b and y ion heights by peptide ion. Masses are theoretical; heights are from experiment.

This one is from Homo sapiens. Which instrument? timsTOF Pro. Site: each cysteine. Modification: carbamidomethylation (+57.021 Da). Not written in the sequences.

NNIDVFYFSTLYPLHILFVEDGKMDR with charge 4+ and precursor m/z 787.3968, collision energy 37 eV
275.1443  550 [y4^2]
290.1459  477 [y2]
342.1772  591 [b3]
421.1864  403 [y3]
425.6898  738 [y7^2]
457.2041  530 [b4]
549.2814  409 [y4]
556.2725  450 [b5]
606.3028  456 [y5]
661.8423  651 [y11^2]
703.3409  490 [b6]
721.3298  356 [y6]
835.4402  1000 [y14^2]
850.3723  128 [y7]
866.4043  530 [b7]
916.9718  557 [y15^2]
949.4407  201 [y8]
1024.0377  624 [y17^2]
1067.5537  906 [y18^2]
1096.5092  302 [y9]
1141.0879  543 [y19^2]
1209.5933  315 [y10]
1222.6196  342 [y20^2]
1296.1538  631 [y21^2]
1345.6880  282 [y22^2]

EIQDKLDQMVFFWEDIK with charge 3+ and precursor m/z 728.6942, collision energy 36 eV
243.1339  92 [b2]
485.7456  835 [b8^2]
504.2664  771 [y4]
542.2791  716 [y8^2]
551.2659  1000 [b9^2]
674.3343  459 [b11^2]
690.3457  789 [y5]
727.3985  798 [b6]
837.4141  651 [y6]
962.9429  220 [b15^2]
984.4825  936 [y7]
1083.5509  523 [y8]
1101.5245  707 [b9]
1214.5914  550 [y9]

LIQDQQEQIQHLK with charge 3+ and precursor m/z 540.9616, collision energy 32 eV
397.2558  333 [y3]
470.2609  623 [b4]
525.3143  536 [y4]
598.3195  449 [b5]
633.8255  341 [y10^2]
638.3984  72 [y5]
697.8548  1000 [y11^2]
766.4570  978 [y6]
895.4996  370 [y7]
1151.6167  551 [y9]
1266.6437  457 [y10]

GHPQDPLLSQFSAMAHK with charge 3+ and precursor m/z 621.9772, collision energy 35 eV
195.0876  634 [b2]
355.2088  360 [y3]
486.2493  239 [y4]
503.7424  1000 [y9^2]
535.2260  594 [b5]
632.2787  239 [b6]
644.3185  416 [y6]
745.3628  416 [b7]
791.3868  330 [y7]
945.4789  300 [b9]
1006.4775  254 [y9]
1073.5375  167 [b10]
1119.5615  223 [y10]
1444.7253  178 [y13]

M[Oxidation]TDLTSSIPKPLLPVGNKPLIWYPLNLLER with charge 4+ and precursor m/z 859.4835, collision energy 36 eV
364.1173  322 [b3]
477.2014  425 [b4]
578.2490  466 [b5]
763.9401  534 [y12^2]
854.5094  582 [y7]
913.5198  1000 [y15^2]
1011.5804  747 [y17^2]
1203.6521  185 [y9]
1300.6818  384 [b12]

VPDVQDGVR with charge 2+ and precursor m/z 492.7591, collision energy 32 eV
331.2088  378 [y3]
411.2238  309 [b4]
446.2358  888 [y4]
539.2824  213 [b5]
574.2944  346 [y5]
673.3628  383 [y6]
711.3308  292 [b7]
788.3897  1000 [y7]
885.4424  340 [y8]

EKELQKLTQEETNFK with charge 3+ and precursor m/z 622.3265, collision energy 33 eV
294.1812  889 [y2]
638.3144  598 [y5]
739.8961  727 [y12^2]
767.3570  496 [y6]
804.4174  709 [y13^2]
895.4156  1000 [y7]

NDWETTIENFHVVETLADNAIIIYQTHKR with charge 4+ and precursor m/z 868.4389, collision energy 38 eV
416.1565  353 [b3]
416.7249  727 [y6^2]
473.2669  433 [y7^2]
541.3205  246 [y4]
545.1990  396 [b4]
669.3791  508 [y5]
743.8335  1000 [b12^2]
747.2944  332 [b6]
832.4424  241 [y6]
943.5101  123 [y16^2]
945.5265  155 [y7]
993.0444  353 [y17^2]
1058.6106  300 [y8]
1111.1080  235 [y19^2]

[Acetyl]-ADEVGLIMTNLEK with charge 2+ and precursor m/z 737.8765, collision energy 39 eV
276.1554  748 [y2]
389.2395  671 [y3]
1086.5135  1000 [b10]
1199.5977  881 [b11]
1328.6403  503 [b12]

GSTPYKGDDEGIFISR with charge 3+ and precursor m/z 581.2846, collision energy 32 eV
375.2350  833 [y3]
522.3035  430 [y4]
618.8146  903 [y11^2]
635.3875  465 [y5]
691.3409  1000 [b7]
692.4090  272 [y6]
700.3463  816 [y12^2]
748.8726  728 [y13^2]
806.3679  518 [b8]
821.4516  351 [y7]
842.9125  710 [y15^2]
921.3948  377 [b9]
1051.5055  614 [y9]
1107.4589  500 [b11]
1108.5270  377 [y10]
1236.6219  307 [y11]